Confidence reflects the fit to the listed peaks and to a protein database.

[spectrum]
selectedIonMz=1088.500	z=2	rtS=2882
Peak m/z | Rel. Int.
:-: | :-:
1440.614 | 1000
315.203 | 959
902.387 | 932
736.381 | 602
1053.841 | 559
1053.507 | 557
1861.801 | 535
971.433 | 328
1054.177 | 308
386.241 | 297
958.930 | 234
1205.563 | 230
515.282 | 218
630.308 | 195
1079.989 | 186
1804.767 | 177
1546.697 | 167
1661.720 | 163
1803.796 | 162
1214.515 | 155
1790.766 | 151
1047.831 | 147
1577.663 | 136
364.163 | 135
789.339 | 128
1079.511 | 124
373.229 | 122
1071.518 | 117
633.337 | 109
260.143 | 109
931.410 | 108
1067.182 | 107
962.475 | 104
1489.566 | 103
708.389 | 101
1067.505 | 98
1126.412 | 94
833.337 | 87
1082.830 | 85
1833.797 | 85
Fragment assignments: [(260.143, "b(2)"), (315.203, "y(3)"), (364.163, "internal PEH"), (373.229, "b(3)"), (386.241, "y(4)"), (515.282, "y(5)"), (630.308, "y(6)"), (708.389, "a(6)"), (736.381, "b(6)"), (789.339, "y(15)(2+)"), (902.387, "y(17)(2+)"), (931.410, "b(17)(2+)"), (958.930, "y(18)(2+)"), (962.475, "b(8)"), (971.433, "y(9)"), (1079.989, "precursor-NH3(2+)"), (1205.563, "b(11)"), (1214.515, "y(12)"), (1440.614, "y(14)"), (1546.697, "b(14)"), (1577.663, "y(15)"), (1661.720, "b(15)"), (1790.766, "b(16)"), (1833.797, "a(17)"), (1861.801, "b(17)")]
Suggested sequence: MKLPEHPEGGEPEDDEAPAK, 99%
Mods: none
Formula: C92H142N24O35S
Calculated monoisotopic mass: 2174.9790 Da
Cleavages seen: 10 of 19
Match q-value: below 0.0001
Protein match: Cell growth-regulating nucleolar protein (LYAR, Q9NX58)
Residues: 287-306
Species: Homo sapiens
Stretches of unproven order: M1-K2, P4-E5, P7-E8, G9-E11, P12-D14, P18-K20

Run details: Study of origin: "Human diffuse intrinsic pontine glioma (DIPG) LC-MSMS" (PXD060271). The sample material stems from Homo sapiens. Peptides were generated by digestion with trypsin. The peptide ions were fragmented by HCD; the mass spectrometer was Q Exactive HF.